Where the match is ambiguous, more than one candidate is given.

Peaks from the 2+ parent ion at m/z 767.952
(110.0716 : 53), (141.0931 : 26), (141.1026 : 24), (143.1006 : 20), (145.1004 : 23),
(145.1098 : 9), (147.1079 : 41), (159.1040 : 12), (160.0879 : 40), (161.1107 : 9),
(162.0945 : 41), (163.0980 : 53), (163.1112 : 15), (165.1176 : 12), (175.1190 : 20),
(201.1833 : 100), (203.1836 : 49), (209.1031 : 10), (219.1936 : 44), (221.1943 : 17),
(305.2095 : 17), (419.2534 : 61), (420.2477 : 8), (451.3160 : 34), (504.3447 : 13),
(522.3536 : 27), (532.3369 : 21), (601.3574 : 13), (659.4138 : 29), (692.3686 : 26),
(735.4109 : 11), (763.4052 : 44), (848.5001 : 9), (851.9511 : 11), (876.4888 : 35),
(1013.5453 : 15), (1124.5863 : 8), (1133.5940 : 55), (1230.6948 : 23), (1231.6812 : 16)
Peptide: (itraq8)-NLC(cam)AIHAK(itraq8) [almost certain]
Share of listed intensity explained: 35%
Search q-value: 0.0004
Observed mass: 1533.889 Da
Fragment matches:
* 451.32 = y1
* 522.35 = y2
* 659.41 = y3
* 419.25 = b1
* 532.34 = b2
* 692.37 = b3
* 763.41 = b4
* 876.49 = b5
* 1013.55 = b6
* 504.34 = a2
* 735.41 = a4
* 110.07 = imm. H
* 305.21 = whole tag

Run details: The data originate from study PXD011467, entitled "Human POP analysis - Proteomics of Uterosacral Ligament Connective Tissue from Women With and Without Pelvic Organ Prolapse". Origin (species): Homo sapiens. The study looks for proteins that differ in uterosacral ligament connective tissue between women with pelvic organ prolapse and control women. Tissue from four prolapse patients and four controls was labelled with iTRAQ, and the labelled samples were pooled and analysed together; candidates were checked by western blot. Tissue ground in liquid nitrogen, extracted in SDS/DTT/Tris buffer at 95 °C with sonication, tryptic digestion, iTRAQ labelling, LC-MS/MS on a Q Exactive. Sample details: material: uterosacral ligament connective tissue. The peptides result from digestion with trypsin. Mass spectrometer used: Q Exactive.